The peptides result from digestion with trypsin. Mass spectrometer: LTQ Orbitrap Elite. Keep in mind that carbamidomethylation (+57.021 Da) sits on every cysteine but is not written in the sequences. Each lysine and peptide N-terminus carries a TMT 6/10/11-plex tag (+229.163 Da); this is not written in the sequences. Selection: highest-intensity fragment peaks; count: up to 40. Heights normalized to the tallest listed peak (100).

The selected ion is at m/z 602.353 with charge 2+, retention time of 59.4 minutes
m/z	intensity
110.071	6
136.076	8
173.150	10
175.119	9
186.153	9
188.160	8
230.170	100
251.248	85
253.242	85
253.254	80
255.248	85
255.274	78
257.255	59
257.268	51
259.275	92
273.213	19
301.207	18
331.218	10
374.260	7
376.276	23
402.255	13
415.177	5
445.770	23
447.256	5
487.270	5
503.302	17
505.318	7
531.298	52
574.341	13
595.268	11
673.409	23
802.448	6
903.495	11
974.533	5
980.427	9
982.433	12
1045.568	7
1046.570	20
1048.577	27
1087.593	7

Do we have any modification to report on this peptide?
Negative.

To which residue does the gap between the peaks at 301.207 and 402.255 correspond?
The residue matching the gap of 101.048 is threonine (T), residue mass 101.048.

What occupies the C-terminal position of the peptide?
Lysine [K].

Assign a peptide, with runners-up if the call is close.
ATEAPEK (fairly confident, 95%)

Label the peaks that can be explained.
230.170 cleaved tag | 531.298 b3 | 376.276 y1 | 673.409 y4 | 273.213 a1 | 301.207 b1 | 503.302 a3 | 402.255 b2 | 903.495 y6 | 505.318 y2 | 374.260 a2 | 802.448 y5

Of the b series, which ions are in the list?
b1, b2 and b3.

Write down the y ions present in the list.
y1, y2, y4, y5 and y6.

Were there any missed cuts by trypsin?
Missed cleavages: none.